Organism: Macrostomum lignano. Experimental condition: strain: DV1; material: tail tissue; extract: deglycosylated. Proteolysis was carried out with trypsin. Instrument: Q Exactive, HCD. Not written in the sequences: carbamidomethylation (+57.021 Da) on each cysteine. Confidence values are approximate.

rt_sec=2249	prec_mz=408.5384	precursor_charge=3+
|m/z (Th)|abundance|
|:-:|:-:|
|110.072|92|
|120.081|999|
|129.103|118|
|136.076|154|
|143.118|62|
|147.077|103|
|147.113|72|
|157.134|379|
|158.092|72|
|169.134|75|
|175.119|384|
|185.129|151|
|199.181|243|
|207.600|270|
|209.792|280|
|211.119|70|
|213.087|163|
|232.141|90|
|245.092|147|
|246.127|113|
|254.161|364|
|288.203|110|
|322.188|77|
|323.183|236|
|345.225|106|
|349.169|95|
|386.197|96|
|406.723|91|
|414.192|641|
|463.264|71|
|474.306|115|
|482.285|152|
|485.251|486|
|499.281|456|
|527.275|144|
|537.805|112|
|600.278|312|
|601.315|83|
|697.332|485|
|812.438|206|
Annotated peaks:
120.081 imm. F
414.192 b3
485.251 y3
697.332 y5
499.281 a4
175.119 y1
254.161 b2
600.278 y4
207.600 b3^2+
213.087 internal PD
136.076 imm. Y
527.275 b4
386.197 a3
349.169 y5^2+
322.188 y2
158.092 y1-17
Proposed peptide: RPCIPDYFR
Conf.: 0.99
Mods: only the fixed ones
Molecular formula: C55H82N16O14S
Theoretical neutral mass: 1222.5917 Da
Precursor error: +1.4 ppm
Backbone bonds with an ion: 7 of 8
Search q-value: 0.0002
Measured neutral mass: 1222.593 Da
Stretches of unproven order: R1-P2